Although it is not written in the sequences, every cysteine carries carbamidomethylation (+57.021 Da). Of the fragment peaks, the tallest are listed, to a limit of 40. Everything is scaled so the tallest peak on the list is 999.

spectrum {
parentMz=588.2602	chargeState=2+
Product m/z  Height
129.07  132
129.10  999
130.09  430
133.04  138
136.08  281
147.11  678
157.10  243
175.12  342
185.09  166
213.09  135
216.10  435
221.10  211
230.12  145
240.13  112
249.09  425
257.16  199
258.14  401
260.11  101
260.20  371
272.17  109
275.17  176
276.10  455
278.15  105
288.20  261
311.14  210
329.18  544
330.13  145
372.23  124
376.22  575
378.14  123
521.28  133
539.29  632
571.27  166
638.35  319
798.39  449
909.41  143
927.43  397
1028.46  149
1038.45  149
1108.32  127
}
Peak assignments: 147.11 -> y1 +K | 275.17 -> y2 +Q | 376.22 -> y3 +T | 539.29 -> y4 +Y | 638.35 -> y5 +V | 798.39 -> y6 +C | 927.43 -> y7 +E | 249.09 -> b2 +M(+15.99)T | 378.14 -> b3 +E | 129.10 -> y1-H2O | 130.09 -> y1-NH3 | 257.16 -> y2-H2O | 258.14 -> y2-NH3 | 521.28 -> y4-H2O | 909.41 -> y7-H2O | 185.09 -> b2-CH4SO | 221.10 -> a2 | 230.12 -> TQ internal | 260.11 -> CV internal | 133.04 -> immonium C(cam) | 136.08 -> immonium Y
Candidate: M(+15.99)TECVYTQK
Match probability: 99%
Elemental formula: C48H78N12O18S2
Calculated monoisotopic mass: 1174.4998 Da
Cleavages seen: 7 of 8
Neutral mass: 1174.506 Da
Residues whose order the peaks leave open: M1-T2

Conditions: Taxonomy: Arabidopsis thaliana. Conditions of this sample: strain: Col-0; genotype: wild type; material: seedlings (cotyledons); treatment: none (no lincomycin); time: 6 days after sowing; extract: soluble protein fraction. Enzyme: trypsin. MS used: Q Exactive.